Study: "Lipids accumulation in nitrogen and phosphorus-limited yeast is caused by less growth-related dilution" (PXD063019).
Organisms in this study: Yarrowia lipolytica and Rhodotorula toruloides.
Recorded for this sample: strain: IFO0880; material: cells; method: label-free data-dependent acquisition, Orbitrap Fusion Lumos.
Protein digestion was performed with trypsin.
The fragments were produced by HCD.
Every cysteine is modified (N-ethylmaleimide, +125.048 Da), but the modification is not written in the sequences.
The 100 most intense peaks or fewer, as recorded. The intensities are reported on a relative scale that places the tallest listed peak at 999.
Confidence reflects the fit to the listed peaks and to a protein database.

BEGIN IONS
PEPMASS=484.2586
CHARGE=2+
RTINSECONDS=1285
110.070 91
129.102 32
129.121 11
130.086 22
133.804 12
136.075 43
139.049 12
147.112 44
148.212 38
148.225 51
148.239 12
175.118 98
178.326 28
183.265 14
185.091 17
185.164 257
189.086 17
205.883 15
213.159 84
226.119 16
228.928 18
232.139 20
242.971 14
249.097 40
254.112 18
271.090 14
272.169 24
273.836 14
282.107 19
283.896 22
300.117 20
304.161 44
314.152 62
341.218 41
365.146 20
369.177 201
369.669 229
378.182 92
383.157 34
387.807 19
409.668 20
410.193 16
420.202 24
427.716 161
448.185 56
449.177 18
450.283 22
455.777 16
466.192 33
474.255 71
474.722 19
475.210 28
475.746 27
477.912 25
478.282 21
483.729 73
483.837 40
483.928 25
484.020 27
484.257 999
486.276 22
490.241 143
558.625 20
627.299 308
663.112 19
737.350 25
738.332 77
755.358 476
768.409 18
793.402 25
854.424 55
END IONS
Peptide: LVQHWER - very strong
Molecular formula: C44H66N14O11
Share of listed intensity explained: 74%
Bond coverage: 6 of 6
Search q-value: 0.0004
Observed mass: 966.503 Da
Residues the ladder does not order: none
Marked peaks: 175.118 is y1 +R, 304.161 is y2 +E, 490.241 is y3 +W, 627.299 is y4 +H, 314.152 is y4 2+, 755.358 is y5 +Q, 378.182 is y5 2+, 854.424 is y6 +V, 427.716 is y6 2+, 213.159 is b2 +LV, 341.218 is b3 +Q, 478.282 is b4 +H, 793.402 is b6 +WE, 737.350 is y5-H2O, 738.332 is y5-NH3, 369.177 is y5-H2O 2+, 369.669 is y5-NH3 2+, 185.164 is a2, 450.283 is a4, 475.746 is precursor-NH3 2+, 484.257 is precursor 2+, 110.070 is immonium H